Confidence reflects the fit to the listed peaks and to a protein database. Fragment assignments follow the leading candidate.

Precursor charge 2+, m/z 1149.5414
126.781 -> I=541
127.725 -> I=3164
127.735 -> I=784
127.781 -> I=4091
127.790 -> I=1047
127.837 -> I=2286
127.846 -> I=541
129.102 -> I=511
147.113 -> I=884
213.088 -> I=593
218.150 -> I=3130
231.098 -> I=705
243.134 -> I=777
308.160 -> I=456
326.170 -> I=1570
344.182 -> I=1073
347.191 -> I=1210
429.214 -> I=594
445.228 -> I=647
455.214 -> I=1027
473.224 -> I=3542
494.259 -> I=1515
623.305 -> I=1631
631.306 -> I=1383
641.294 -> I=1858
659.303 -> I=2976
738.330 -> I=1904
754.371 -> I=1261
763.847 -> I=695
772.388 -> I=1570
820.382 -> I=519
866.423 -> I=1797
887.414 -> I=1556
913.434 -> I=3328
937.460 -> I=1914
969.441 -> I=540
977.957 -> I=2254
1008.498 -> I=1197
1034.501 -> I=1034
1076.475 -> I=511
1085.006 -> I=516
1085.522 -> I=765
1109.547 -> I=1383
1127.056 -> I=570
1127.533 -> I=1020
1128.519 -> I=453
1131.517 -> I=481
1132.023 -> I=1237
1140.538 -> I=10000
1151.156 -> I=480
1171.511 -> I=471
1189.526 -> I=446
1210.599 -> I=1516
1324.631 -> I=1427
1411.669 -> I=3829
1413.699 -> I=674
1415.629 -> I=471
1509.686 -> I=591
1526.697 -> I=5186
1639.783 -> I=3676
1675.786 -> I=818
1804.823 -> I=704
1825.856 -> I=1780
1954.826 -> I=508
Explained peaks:
147.113,y1
218.150,y2
347.191,y3
494.259,y4
623.305,y5
738.330,y6
866.423,y7
937.460,y8
1008.498,y9
1109.547,y10
1210.599,y11
1324.631,y12
1411.669,y13
1526.697,y14
763.847,y14²⁺
1639.783,y15
1825.856,y16
913.434,y16²⁺
977.957,y17²⁺
1034.501,y18²⁺
231.098,b2
344.182,b3
473.224,b4
659.303,b5
772.388,b6
887.414,b7
1189.526,b10
1675.786,b15
1804.823,b16
129.102,y1-H2O
1509.686,y14-NH3
969.441,y17-NH3²⁺
213.088,b2-H2O
326.170,b3-H2O
455.214,b4-H2O
641.294,b5-H2O
754.371,b6-H2O
1415.629,b13-NH3
445.228,a4
631.306,a5
1140.538,precursor-H2O²⁺
243.134,int IE
429.214,int IEW
Peptide candidates:
* ETIEWLDSNTTAAKDEFEAK, secure, 99%
Molecular formula: C100H152N24O38 | Precursor error: -0.7 ppm | Bond coverage: 18 of 19 | Observed mass: 2297.068 Da | Stretches of unproven order: E1-T2

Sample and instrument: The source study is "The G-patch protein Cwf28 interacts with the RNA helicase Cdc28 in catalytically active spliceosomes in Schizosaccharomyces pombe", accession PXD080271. Sample from Schizosaccharomyces pombe. The study asks which proteins associate with the essential fission yeast G-patch protein Cwf28, to place it within the spliceosome. Native Cwf28-containing complexes were isolated by tandem affinity purification from a TAP-tagged strain and identified by LC-MS/MS. Two biological replicates were each measured in technical duplicate, with no control pulldown. The sample: strain: h- cwf28-TAP::KanMX4; genotype: Cwf28 C-terminally TAP-tagged; material: tandem affinity purification eluate from cells; treatment: bait: Cwf28-TAP; medium: YE + 5S, 32 °C; extract: tandem affinity purification, tryptic digest. Proteins were cut into peptides with trypsin. Acquisition details: instrument LTQ Orbitrap Elite, fragmentation HCD.